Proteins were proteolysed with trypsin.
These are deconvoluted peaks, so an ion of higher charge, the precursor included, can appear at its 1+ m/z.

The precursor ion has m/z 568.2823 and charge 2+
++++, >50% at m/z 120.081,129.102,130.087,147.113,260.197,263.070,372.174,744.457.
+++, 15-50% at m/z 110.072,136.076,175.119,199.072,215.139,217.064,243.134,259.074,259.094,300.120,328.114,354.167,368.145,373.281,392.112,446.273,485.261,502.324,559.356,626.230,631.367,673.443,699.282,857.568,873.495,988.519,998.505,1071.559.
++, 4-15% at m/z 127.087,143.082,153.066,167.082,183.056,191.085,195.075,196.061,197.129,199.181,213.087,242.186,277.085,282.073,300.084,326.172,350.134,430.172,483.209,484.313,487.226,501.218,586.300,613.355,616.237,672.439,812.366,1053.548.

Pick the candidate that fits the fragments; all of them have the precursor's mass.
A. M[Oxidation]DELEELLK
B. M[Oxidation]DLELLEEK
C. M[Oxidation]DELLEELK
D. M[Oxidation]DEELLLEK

Which one? A, M[Oxidation]DELEELLK.

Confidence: confident
What each peak is: 129.102: y1-H2O, 130.087: y1-NH3, 147.113: y1, 199.072: b2-CH4SO, 242.186: y2-H2O, 260.197: y2, 263.070: b2, 328.114: b3-CH4SO, 354.167: internal ELE-H2O, 372.174: internal ELE, 373.281: y3, 392.112: b3, 484.313: y4-H2O, 485.261: internal LEEL, 501.218: internal ELEE, 502.324: y4, 613.355: y5-H2O, 631.367: y5, 699.282: b6-CH4SO, 744.457: y6, 812.366: b7-CH4SO, 873.495: y7, 988.519: y8